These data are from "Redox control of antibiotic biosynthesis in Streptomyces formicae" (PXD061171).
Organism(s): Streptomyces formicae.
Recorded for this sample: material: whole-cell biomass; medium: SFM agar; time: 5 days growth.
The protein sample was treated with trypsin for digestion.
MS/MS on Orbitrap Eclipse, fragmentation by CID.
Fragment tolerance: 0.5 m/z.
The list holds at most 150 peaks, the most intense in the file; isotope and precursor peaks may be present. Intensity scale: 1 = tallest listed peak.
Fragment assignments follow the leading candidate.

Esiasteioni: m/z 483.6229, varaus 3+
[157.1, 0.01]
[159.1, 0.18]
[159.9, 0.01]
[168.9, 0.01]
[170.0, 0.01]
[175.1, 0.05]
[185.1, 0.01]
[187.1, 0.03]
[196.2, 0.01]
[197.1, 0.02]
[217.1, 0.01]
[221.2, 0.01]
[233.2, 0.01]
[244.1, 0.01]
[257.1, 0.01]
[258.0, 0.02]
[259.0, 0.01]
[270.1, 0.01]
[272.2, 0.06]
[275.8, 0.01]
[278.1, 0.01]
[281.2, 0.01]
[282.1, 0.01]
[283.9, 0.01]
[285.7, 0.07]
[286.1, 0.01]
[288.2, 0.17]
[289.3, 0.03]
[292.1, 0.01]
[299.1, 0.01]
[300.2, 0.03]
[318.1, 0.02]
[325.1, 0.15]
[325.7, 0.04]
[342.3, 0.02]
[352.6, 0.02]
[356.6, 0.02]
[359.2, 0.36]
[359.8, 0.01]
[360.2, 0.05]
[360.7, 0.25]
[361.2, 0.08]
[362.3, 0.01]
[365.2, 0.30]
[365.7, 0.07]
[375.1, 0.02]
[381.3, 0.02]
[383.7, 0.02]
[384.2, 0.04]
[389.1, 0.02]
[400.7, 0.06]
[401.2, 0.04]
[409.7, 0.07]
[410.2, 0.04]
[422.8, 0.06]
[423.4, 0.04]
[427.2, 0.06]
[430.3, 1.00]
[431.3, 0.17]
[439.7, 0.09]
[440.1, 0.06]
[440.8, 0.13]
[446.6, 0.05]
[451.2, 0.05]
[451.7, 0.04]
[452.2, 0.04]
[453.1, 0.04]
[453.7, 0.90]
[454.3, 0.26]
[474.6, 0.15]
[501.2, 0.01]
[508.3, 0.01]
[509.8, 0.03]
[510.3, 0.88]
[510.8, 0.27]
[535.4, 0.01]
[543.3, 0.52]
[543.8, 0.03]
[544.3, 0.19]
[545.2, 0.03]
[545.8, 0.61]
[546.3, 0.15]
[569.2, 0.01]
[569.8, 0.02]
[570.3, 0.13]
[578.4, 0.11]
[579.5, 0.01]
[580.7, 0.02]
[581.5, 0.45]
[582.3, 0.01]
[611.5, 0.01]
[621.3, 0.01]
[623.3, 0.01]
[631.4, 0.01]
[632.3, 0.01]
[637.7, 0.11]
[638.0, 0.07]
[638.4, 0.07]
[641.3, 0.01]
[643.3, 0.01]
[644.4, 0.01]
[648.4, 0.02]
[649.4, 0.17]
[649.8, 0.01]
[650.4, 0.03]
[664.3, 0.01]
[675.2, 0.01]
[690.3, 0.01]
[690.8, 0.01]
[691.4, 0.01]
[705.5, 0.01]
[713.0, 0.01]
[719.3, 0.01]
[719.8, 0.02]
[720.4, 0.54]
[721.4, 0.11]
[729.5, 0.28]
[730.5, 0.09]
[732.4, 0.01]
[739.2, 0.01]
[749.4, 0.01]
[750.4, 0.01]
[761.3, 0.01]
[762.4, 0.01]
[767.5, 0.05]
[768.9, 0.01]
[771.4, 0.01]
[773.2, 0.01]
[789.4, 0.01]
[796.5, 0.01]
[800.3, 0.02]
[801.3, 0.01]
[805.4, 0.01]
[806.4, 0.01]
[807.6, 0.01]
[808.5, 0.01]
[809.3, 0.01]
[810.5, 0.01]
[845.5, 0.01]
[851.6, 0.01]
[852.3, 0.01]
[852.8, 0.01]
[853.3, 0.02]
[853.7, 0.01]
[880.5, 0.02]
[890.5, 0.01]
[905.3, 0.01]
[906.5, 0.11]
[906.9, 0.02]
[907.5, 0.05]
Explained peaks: 175.1 (y1+), 288.2 (y2+), 359.2 (y3+), 430.3 (y4+), 543.3 (y5+), 272.2 (y5++), 729.5 (y6+), 365.2 (y6++), 400.7 (y7++), 578.4 (b3+), 649.4 (b4+), 325.1 (b4++), 720.4 (b5+), 360.7 (b5++), 906.5 (b6+), 453.7 (b6++), 510.3 (b7++), 545.8 (b8++), 581.5 (b9++), 637.7 (b10++), 159.1 (imm. W), 431.3 (y4+ 13C), 579.5 (b3+ 13C), 721.4 (b5+ 13C), 730.5 (y6+ 13C)
Proposed sequence: [TMTpro]-TTAAAWIAAIR
ID confidence: 0.99
Not ruled out: nothing close
Chemical formula: C60[13C]7H110N16[15N]2O17 | Mass error: -0.2 ppm | Matched intensity: 68% | Cleavages seen: 8 of 10 | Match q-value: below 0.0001 | From protein: Superfamily II DNA and RNA helicase (KY5_6042, A0A291QGX1) | Residues: 1106-1116 | Measured neutral mass: 1447.847 Da